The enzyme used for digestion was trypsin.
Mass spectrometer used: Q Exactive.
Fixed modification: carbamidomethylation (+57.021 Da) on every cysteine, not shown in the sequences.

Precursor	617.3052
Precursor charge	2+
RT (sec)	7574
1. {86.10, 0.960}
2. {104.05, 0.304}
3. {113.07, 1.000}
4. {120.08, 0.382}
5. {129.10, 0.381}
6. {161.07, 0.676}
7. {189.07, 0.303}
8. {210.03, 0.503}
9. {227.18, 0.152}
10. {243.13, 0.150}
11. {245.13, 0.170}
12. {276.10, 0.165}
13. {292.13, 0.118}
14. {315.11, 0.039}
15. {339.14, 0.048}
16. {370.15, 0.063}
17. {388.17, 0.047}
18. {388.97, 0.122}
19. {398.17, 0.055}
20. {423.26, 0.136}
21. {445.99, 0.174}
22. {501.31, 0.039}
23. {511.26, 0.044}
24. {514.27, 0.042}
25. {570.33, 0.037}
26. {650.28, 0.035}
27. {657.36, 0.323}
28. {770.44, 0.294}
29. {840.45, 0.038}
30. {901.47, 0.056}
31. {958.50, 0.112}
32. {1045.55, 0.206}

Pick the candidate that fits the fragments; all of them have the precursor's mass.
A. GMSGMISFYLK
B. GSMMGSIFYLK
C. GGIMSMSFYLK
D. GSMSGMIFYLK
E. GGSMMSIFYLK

A, peptide GMSGMISFYLK. b and y ions matched: 8 for A, 5 for B, 3 for C, 4 for D and 4 for E.

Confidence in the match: 0.99
Identified fragments: 86.10 is immonium L/I, 161.07 is a(2), 120.08 is immonium F, 129.10 is y(1)-H2O, 657.36 is y(5), 104.05 is immonium M, 189.07 is b(2), 770.44 is y(6), 1045.55 is y(9), 245.13 is MI internal, 276.10 is b(3), 423.26 is y(3), 958.50 is y(8), 398.17 is SFY internal, 511.26 is ISFY internal, 514.27 is y(9)-H2O++, 315.11 is b(4)-H2O, 570.33 is y(4)